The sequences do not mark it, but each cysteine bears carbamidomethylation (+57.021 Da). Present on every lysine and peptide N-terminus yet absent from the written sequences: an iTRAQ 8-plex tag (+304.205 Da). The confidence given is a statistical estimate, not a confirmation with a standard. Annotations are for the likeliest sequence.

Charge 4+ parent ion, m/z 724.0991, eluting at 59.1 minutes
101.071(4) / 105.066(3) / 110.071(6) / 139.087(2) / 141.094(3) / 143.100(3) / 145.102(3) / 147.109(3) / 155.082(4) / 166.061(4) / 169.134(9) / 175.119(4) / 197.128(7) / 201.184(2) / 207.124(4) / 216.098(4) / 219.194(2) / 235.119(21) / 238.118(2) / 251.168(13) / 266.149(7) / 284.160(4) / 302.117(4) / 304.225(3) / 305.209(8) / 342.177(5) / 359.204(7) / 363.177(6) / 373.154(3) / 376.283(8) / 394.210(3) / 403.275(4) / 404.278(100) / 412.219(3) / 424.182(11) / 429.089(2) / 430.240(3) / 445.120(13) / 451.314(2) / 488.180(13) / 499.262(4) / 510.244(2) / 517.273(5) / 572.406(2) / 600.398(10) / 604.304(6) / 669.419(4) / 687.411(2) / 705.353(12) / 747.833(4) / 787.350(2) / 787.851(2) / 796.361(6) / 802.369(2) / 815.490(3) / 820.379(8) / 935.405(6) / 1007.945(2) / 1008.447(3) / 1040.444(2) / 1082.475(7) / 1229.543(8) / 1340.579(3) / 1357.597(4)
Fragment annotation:
y1: 175.119
y3: 359.204
y4: 430.240
y5: 517.273
y6: 604.304
y7: 705.353
y8: 820.379
y9: 935.405
y10: 1082.475
y11: 1229.543
y12: 1357.597
y13²⁺: 747.833
y14²⁺: 796.361
b1: 404.278
b3: 600.398
b5: 815.490
y3-NH3: 342.177
y5-H2O: 499.262
y8-H2O: 802.369
y12-NH3: 1340.579
y14-H2O²⁺: 787.350
y14-NH3²⁺: 787.851
b4-H2O: 669.419
a1: 376.283
a3: 572.406
internal PG: 155.082
internal PV-CO: 169.134
internal PV: 197.128
internal PH-CO: 207.124
internal SQ: 216.098
internal PH: 235.119
internal PVS-H2O: 266.149
internal PVS: 284.160
internal PGM(ox): 302.117
internal PHQ: 363.177
internal PGM(ox)A: 373.154
internal PVSQ: 412.219
internal PGM(ox)AD: 488.180
internal PHQF: 510.244
imm(Q): 101.071
imm(H): 110.071
tag ion: 305.209
Proposed sequence: VPVSQPGM(ox)ADPHQFFDDTSSAPSR - 99%
Chemical formula: C118[13C]7H189N34[15N]O42S; Theoretical neutral mass: 2892.3655 Da; Precursor error: +0.6 ppm; Intensity explained: 80%; Cleavages seen: 16 of 23; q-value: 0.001; Order not shown by the fragments: P2-V3, S4-Q5, P6-D10, P22-S23

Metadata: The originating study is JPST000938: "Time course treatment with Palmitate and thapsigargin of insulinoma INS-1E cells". In terms of species, the sample is from Rattus rattus. Enzyme: trypsin. The peptide ions were fragmented by HCD; the mass spectrometer was LTQ Orbitrap Velos.